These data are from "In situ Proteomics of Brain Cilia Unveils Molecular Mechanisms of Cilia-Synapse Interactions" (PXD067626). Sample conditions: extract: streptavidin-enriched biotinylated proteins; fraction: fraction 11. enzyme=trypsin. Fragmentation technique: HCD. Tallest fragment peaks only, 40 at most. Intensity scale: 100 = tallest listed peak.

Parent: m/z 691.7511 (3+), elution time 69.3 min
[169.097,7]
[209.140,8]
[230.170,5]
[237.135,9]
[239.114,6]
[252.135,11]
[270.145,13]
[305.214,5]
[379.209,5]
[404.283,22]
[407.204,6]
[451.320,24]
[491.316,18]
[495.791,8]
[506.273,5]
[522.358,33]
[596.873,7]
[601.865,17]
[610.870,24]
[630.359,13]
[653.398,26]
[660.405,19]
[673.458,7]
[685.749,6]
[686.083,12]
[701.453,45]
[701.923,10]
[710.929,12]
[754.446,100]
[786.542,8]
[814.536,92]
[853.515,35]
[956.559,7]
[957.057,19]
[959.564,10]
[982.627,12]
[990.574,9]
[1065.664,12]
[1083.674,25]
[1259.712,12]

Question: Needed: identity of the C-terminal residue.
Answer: It is lysine (K).

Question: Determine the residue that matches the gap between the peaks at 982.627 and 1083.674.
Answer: The interval measures 101.047 and matches threonine (T), residue mass 101.048.

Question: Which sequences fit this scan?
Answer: [+304.2071]-VSPLLPATHVTMAK[+304.2071]
Probability: 0.99

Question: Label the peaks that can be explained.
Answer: 451.320 y1, 522.358 y2, 653.398 y3, 754.446 y4, 853.515 y5, 990.574 y6, 495.791 y6++, 1259.712 y9, 630.359 y9++, 404.283 b1, 491.316 b2, 701.453 b4, 814.536 b5, 982.627 b7, 1083.674 b8, 610.870 b9++, 660.405 b10++, 710.929 b11++, 1065.664 b8-H2O, 601.865 b9-H2O++, 701.923 b11-H2O++, 673.458 a4, 786.542 a5, 685.749 precursor-H2O+++, 686.083 precursor-NH3+++, 169.097 int(PA), 209.140 int(HV-CO), 237.135 int(HV), 239.114 int(TH), 252.135 int(PAT-H2O), 270.145 int(PAT), 407.204 int(PATH), 506.273 int(PATHV), 305.214 intact tag

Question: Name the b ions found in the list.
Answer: b1, b2, b4, b5, b7, b8, b9, b10 and b11.

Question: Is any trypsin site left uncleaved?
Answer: Missed cleavages: none.

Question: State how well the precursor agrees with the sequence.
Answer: From the calculated m/z, 691.7510, an error of +0.1 ppm follows.

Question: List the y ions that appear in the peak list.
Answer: y1, y2, y3, y4, y5, y6 and y9.